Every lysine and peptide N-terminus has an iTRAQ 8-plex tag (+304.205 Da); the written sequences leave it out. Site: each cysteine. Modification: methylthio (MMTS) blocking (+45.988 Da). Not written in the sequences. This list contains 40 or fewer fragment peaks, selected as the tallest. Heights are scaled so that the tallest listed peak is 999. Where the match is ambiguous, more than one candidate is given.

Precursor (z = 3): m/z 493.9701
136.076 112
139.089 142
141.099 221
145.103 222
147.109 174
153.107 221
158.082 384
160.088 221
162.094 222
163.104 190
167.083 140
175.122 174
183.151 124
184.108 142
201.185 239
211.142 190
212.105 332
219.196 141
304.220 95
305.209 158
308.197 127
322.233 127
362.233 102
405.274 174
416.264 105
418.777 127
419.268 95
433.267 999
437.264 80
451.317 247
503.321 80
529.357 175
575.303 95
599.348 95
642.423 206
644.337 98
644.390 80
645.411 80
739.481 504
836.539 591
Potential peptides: {"QPNPPLILQR": "confident"}
Modifications: only the fixed ones
Monoisotopic mass: 1478.8876 Da
Matched intensity: 37%
Protein's organism: Homo sapiens
Observed mass: 1478.888 Da
Stretches of unproven order: P2-N3, L8-Q9
Peaks accounted for:
y1 175.122
y3 416.264
y5 642.423
y6 739.481
y7 836.539
y7^2+ 418.777
b1 433.267
a1 405.274
internal PPL 308.197

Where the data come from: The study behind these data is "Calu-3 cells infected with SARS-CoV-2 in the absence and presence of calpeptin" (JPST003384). Taxonomy: Homo sapiens. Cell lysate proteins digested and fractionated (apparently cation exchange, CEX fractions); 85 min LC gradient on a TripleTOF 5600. Digest: trypsin. Measured on TripleTOF 5600.